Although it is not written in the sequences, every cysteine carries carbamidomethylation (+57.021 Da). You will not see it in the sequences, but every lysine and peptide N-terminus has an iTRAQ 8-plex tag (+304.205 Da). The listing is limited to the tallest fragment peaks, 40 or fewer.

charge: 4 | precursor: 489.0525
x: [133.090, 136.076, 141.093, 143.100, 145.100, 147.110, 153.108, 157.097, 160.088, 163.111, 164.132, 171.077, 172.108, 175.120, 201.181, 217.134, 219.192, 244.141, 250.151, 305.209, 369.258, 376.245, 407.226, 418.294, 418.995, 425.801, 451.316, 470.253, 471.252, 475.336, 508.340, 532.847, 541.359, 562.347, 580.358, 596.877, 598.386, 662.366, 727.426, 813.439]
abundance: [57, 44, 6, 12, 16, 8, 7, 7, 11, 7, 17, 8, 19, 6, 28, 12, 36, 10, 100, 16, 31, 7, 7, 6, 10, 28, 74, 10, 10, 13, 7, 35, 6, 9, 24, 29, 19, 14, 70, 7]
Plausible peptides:
1. KLVDQYFK, near certain, 99%
Mods: only the fixed ones
Calculated monoisotopic mass: 1952.1863 Da
Error: -2.8 ppm
Cleavages seen: 7 of 7
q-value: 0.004
Neutral mass: 1952.181 Da
Residues the ladder does not order: none
Explained peaks: 451.316 (y1) | 598.386 (y2) | 369.258 (b1^2) | 425.801 (b2^2) | 475.336 (b3^2) | 532.847 (b4^2) | 596.877 (b5^2) | 136.076 (immonium Y)

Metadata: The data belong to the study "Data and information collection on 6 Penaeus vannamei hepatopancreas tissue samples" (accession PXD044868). This one is from Penaeus vannamei. Recorded for this sample: material: hepatopancreas; treatment: white spot syndrome virus infection; time: 12 h post infection. Proteins were cut into peptides with trypsin. Source instrument: Q Exactive HF.